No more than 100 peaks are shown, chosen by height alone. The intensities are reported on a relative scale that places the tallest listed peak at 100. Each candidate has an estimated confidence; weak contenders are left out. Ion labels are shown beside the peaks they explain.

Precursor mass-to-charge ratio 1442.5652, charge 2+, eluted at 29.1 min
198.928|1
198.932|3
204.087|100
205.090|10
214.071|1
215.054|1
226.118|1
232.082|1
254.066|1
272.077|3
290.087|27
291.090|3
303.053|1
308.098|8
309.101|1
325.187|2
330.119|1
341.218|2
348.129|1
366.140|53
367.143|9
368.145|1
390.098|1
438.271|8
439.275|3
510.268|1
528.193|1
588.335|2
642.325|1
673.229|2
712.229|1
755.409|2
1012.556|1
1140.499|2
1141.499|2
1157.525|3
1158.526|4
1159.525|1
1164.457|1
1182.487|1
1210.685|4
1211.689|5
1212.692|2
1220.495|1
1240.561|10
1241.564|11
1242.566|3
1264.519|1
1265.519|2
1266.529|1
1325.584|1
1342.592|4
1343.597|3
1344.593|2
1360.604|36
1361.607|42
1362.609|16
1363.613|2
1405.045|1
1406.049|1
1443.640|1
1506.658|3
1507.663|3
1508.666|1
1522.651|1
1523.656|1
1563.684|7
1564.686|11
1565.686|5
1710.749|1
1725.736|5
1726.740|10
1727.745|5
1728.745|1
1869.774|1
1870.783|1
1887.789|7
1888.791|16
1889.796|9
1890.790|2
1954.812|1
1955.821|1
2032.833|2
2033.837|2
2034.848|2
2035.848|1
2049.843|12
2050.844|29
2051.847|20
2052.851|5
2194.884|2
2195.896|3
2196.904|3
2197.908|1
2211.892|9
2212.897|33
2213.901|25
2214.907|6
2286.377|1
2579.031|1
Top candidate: none found
Measured neutral mass: 2883.116 Da

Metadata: This one is from Homo sapiens. Sample conditions: strain: U2OS expressing HA-RelA; material: HA-RelA immunoprecipitate from cell lysate; genotype: stable HA-RelA expression; extract: TiO2 phosphopeptide enrichment; medium: DMEM with 10% fetal bovine serum. Protein cleavage by trypsin. Mass spectrometer: Q Exactive HF. Fragmentation method: CID.